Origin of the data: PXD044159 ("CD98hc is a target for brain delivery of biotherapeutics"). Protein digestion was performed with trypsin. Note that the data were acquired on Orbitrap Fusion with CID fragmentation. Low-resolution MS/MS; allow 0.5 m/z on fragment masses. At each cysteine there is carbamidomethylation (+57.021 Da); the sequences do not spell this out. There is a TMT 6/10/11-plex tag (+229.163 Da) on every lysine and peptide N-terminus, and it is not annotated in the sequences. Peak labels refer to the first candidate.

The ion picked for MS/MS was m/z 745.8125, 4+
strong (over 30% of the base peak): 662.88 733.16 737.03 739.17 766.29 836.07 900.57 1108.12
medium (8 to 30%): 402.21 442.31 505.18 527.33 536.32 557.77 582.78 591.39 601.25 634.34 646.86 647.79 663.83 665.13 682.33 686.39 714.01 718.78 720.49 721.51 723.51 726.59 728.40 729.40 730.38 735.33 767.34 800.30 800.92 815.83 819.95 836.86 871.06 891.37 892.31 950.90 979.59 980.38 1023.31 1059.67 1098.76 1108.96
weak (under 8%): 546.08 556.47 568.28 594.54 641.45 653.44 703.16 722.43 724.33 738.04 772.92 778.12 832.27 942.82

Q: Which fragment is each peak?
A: 536.32 -> y2 +CK, 546.08 -> y7²⁺, 662.88 -> y9²⁺ +PH, 720.49 -> y10²⁺ +D, 800.30 -> y11²⁺ +C, 836.07 -> y12²⁺ +A, 557.77 -> y12³⁺, 900.57 -> y13²⁺ +E, 950.90 -> y14²⁺ +T, 979.59 -> y15²⁺ +G, 653.44 -> y15³⁺, 1059.67 -> y16²⁺ +C, 1108.12 -> y17²⁺ +P, 739.17 -> y17³⁺, 772.92 -> y18³⁺ +T, 505.18 -> b2 +CD, 665.13 -> b3 +C, 766.29 -> b4 +T, 1023.31 -> b6 +PC, 778.12 -> b18³⁺, 767.34 -> b4 iso1

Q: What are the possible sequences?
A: CDCTPCGTEACDPHSGHCLCK
P(correct): 0.99
Not ruled out: none found

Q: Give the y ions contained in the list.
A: y2, y7, y9, y10, y11, y12, y13, y14, y15, y16, y17 and y18.

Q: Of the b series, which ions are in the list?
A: b2, b3, b4, b6 and b18.

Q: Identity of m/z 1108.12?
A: Identity of m/z 1108.12: y17²⁺ - the last 17 residues (PCGTEACDPHSGHCLCK), charge 2+.

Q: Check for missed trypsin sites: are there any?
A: Count: 0.